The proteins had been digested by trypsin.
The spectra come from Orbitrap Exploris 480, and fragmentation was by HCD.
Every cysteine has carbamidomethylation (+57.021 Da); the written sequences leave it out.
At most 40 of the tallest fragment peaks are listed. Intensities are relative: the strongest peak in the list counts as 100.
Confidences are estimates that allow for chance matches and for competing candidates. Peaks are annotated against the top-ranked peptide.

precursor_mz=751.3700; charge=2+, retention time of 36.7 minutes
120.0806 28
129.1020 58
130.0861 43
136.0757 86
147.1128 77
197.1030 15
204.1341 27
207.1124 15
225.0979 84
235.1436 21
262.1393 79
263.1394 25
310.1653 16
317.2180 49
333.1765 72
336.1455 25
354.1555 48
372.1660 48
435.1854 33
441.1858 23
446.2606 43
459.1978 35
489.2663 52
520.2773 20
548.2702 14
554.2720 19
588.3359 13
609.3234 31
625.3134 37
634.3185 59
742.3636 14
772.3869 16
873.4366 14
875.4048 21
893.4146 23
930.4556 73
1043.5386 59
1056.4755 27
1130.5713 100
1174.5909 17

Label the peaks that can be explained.
* 120.08 = F immonium
* 129.10 = y1-H2O
* 130.09 = y1-NH3
* 136.08 = Y immonium
* 147.11 = y1
* 197.10 = int SH-CO
* 207.11 = a2
* 225.10 = int SH
* 262.14 = y2
* 333.18 = y3
* 354.16 = b3-H2O
* 372.17 = b3
* 441.19 = b4-H2O
* 446.26 = y4
* 459.20 = b4
* 554.27 = b5-H2O
* 609.32 = y5
* 625.31 = y11-H2O²⁺
* 634.32 = y11²⁺
* 742.36 = precursor-H2O²⁺
* 772.39 = y6
* 873.44 = y7
* 875.40 = b8-H2O
* 893.41 = b8
* 930.46 = y8
* 1043.54 = y9
* 1056.48 = b9
* 1130.57 = y10

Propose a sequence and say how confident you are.
FSHSLGTYYLADK
Confidence: 99%
Lower-ranked matches: none found

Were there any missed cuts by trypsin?
There are none.

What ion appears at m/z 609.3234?
m/z: 609.3234 | Ion: y5 | Description: the last 5 residues (YLADK), charge 1+

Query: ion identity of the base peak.
Assignment for m/z 1130.5713: y10, i.e. the last 10 residues (SLGTYYLADK), charge 1+.